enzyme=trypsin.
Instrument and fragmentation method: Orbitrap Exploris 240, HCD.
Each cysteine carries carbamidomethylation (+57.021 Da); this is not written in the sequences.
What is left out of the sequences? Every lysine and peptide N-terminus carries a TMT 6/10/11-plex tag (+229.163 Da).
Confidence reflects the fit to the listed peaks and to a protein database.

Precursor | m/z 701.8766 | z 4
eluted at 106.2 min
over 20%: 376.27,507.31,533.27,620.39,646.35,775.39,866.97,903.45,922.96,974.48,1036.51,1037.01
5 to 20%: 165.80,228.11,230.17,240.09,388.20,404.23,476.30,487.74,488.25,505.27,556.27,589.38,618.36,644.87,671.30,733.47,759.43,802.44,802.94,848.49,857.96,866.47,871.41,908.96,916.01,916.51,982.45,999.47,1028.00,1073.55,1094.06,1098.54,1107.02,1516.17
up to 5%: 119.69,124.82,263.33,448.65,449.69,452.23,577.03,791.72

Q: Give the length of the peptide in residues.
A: The peptide is 21 residues long.

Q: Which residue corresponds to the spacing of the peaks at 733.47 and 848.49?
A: A residue mass of 115.03, that of aspartate (D), matches the observed gap of 115.02.

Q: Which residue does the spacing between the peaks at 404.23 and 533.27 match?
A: Taking the difference yields 129.04, in agreement with glutamate (E), residue mass 129.04.

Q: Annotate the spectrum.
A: y1 +K 376.27 | y2 +M 507.31 | y3 +L 620.39 | y4 +L 733.47 | y5 +D 848.49 | y9++ 644.87 | y12++ +SLD 802.44 | y13++ +Q 866.47 | y14++ +V 916.01 | b2 +SS 404.23 | b3 +E 533.27 | b4 +I 646.35 | b5 +E 775.39 | b6 +Q 903.45 | b7 +A 974.48 | b8 +V 1073.55 | b17++ 1036.51 | y13-NH3++ 857.96 | b17-NH3++ 1028.00 | a3 505.27 | a4 618.36 | whole tag 230.17 | y12++ isotope 802.94 | y13++ isotope 866.97

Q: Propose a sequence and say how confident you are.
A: SSEIEQAVQSLDRNGIDLLMK (0.99)

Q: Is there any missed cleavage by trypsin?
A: Missed after R13; count 1.

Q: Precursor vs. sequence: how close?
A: theoretical_mz=701.8862; error=-13.6 ppm.